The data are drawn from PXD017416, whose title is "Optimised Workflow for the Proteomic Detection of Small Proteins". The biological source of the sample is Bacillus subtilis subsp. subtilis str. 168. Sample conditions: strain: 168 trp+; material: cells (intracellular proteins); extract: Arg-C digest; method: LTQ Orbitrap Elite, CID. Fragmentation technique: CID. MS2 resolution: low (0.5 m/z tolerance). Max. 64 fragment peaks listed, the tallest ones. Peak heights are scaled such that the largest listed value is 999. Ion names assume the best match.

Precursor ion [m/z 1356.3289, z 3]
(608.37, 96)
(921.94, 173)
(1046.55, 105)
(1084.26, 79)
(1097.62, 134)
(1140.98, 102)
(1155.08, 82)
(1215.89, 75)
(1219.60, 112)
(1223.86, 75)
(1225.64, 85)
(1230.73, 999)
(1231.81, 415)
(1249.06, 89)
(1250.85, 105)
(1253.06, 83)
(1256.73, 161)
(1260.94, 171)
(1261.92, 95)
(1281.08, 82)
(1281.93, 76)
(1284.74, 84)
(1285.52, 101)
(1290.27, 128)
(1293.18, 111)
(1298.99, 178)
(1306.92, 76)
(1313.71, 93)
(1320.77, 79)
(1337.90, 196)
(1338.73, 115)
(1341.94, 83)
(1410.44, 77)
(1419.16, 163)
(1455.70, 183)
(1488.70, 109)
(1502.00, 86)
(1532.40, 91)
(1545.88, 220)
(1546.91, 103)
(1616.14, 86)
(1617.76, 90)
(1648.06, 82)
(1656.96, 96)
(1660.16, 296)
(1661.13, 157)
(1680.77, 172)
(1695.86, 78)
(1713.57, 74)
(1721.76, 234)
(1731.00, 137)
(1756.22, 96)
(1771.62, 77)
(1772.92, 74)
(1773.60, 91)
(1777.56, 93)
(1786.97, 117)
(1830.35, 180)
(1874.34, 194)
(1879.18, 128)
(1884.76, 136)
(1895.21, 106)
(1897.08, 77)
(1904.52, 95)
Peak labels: 608.37 = y5 | 1046.55 = y9 | 1230.73 = y11 +PS | 1488.70 = y13 +EE | 1545.88 = y14 +G | 1772.92 = y16 +LN | 1306.92 = y23^2 | 1884.76 = y33^2 | 1285.52 = b11 | 1455.70 = b13 +GI | 1097.62 = b19^2 | 1290.27 = b23^2 | 1419.16 = b25^2 +EE | 1680.77 = b30^2 | 1830.35 = b33^2 +VEA | 1777.56 = y31-18^2 | 1410.44 = b25-18^2 | 1895.21 = b34-18^2 | 1231.81 = y11 13C | 1546.91 = y14 13C
Putative peptide: GLEPVEPREDYGIAEN(+0.98)FLYTLNGEEPSPIEVEAFNK, probability 0.55; GLEPVEPREDYGIAENFLYTLN(+0.98)GEEPSPIEVEAFNK, probability 0.30
The peaks do not settle the modification site.
Observed mass: 4065.965 Da